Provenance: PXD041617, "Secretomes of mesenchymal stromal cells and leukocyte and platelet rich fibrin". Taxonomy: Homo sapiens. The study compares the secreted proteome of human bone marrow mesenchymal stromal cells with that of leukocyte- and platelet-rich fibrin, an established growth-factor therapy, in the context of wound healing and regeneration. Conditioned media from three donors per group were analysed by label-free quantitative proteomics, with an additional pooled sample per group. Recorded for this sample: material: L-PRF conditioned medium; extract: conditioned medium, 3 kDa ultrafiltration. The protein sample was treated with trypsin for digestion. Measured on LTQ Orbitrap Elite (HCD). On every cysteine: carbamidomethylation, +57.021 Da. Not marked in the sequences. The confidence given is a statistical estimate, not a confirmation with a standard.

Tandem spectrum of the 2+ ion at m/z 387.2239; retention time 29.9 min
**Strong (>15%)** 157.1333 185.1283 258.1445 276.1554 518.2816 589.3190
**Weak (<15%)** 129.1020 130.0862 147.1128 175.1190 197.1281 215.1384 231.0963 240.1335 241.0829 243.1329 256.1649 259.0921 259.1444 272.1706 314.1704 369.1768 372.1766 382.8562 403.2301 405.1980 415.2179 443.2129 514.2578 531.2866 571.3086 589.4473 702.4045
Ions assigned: 147.1128 is y(1) +K; 276.1554 is y(2) +E; 405.1980 is y(3) +E; 518.2816 is y(4) +L; 589.3190 is y(5) +A; 702.4045 is y(6) +L; 185.1283 is b(2) +AL; 256.1649 is b(3) +A; 129.1020 is y(1)-18; 130.0862 is y(1)-17; 258.1445 is y(2)-18; 571.3086 is y(5)-18; 157.1333 is a(2); 215.1384 is internal LE-28; 231.0963 is internal EE-28; 241.0829 is internal EE-18; 243.1329 is internal LE; 259.0921 is internal EE; 314.1704 is internal ALE; 372.1766 is internal LEE; 443.2129 is internal ALEE
Peptide call: ALALEEK (very high)
Modified residues: none
Molecular formula: C34H60N8O12
Mass error: +0.2 ppm
Intensity explained: 94%
Backbone bonds with an ion: 6 of 6
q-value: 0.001
From protein: Myosin-9 (MYH9, P35579)
Taxon: Homo sapiens
Peptide ends: one end was not made by the enzyme
Order taken from the database: none